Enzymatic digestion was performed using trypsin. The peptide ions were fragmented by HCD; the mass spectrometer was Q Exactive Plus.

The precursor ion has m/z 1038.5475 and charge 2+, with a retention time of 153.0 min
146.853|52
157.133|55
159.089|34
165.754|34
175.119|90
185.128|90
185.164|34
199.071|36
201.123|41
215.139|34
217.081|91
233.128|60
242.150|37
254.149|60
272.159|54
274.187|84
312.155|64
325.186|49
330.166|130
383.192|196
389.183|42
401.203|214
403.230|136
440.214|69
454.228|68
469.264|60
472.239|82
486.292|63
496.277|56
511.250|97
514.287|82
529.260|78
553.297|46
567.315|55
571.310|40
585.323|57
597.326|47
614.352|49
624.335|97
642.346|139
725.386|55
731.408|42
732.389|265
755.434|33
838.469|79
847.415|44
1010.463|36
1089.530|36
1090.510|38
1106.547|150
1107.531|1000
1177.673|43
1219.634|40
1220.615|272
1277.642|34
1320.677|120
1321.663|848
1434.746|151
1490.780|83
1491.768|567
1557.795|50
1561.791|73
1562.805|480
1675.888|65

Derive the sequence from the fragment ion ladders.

The neutral mass of the precursor (m/z 1038.5475, 2+) is 2075.080 Da.

Series: y; read from: C-terminus; start: water plus a proton (19.018):
y1 175.119: +156.101 = R
y2 274.187: +99.068 = V
y3 403.230: +129.043 = tentatively E
y? 732.389: +329.159 = an unresolved gap
y? 847.415: +115.026 = D
y? 1107.531: +260.116 = a gap that could be L/I + M(+15.99), or P + Y
y? 1220.615: +113.084 = L/I
y? 1321.663: +101.048 = T
y? 1434.746: +113.083 = L/I
y? 1491.768: +57.022 = G
y? 1562.805: +71.037 = A
y? 1675.888: +113.083 = L/I
Delta (MH+ - last y): 400.20 = an unresolved gap

Here is the b series, read from the N-terminus and starting from a proton (1.007):
b2 185.128: +184.121 = a gap that could be A + L/I
b3 272.159: +87.031 = S
b4 401.203: +129.044 = E
b5 514.287: +113.084 = L/I
b6 585.323: +71.036 = A
b7 642.346: +57.023 = G
b8 755.434: +113.088 = L/I

That gives [184.121 Da]SELAGLTL[260.116 Da]D[329.159 Da][129.043 Da]VR; these steps do not settle the rest. L = Leu or Ile.

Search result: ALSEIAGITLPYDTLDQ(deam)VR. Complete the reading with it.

Gap 184.121 -> AL (184.121)
Gap 260.116 -> PY (260.116)
Gap 329.159 -> TLD (329.159)
Gap 129.043 -> Q(deam) (129.043)
Peptide mass: 2075.079 Da (calculated).

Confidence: 0.99
Fragment assignments: 157.133: a(2) | 175.119: y(1) | 185.128: b(2) | 199.071: int SE-H2O | 201.123: int LS | 215.139: int IT | 217.081: int SE | 242.150: int IAG | 254.149: b(3)-H2O | 272.159: b(3) | 274.187: y(2) | 312.155: int LSE-H2O | 330.166: int LSE | 383.192: b(4)-H2O | 401.203: b(4) | 403.230: y(3) | 486.292: a(5) | 496.277: b(5)-H2O | 514.287: b(5) | 567.315: b(6)-H2O | 585.323: b(6) | 614.352: a(7) | 624.335: b(7)-H2O | 642.346: b(7) | 732.389: y(6) | 755.434: b(8) | 838.469: b(9)-H2O | 847.415: y(7) | 1089.530: y(9)-H2O | 1090.510: y(9)-NH3 | 1107.531: y(9) | 1220.615: y(10) | 1321.663: y(11) | 1434.746: y(12) | 1491.768: y(13) | 1562.805: y(14) | 1675.888: y(15)